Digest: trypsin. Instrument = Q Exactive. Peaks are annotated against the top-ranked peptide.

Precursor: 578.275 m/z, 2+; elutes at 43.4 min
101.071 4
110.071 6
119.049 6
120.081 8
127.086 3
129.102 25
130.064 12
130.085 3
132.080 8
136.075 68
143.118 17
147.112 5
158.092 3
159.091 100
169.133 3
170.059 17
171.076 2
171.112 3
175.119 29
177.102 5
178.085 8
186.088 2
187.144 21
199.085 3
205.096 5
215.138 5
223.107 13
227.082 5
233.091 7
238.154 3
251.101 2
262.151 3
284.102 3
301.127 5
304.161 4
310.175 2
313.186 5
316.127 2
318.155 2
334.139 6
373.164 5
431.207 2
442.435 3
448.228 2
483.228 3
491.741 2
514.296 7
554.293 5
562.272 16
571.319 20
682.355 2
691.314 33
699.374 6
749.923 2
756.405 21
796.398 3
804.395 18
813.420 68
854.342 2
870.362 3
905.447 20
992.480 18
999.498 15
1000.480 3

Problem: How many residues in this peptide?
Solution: Its length is 9 residues.

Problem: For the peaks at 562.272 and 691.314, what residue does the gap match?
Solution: A gap of 129.042 fits glutamate (E), residue mass 129.043.

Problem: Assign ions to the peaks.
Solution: 175.119 y1 +R, 262.151 y2 +S, 448.228 y3 +W, 562.272 y4 +N, 691.314 y5 +E, 804.395 y6 +I, 905.447 y7 +T, 992.480 y8 +S, 251.101 b2 +YS, 158.092 y1-NH3, 431.207 y3-NH3, 233.091 b2-H2O, 334.139 b3-H2O, 223.107 a2, 187.144 int(TI-CO), 215.138 int(TI), 301.127 int(NW), 136.075 imm(Y), 159.091 imm(W)

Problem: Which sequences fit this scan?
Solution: YSTIENWSR (prob. 0.99)

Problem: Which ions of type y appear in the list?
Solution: y1, y2, y3, y4, y5, y6, y7 and y8.

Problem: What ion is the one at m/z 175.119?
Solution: At m/z 175.119 the ion is y1, which denotes the last residue (R), charge 1+.

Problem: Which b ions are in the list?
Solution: b2.

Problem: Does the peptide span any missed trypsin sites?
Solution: None present.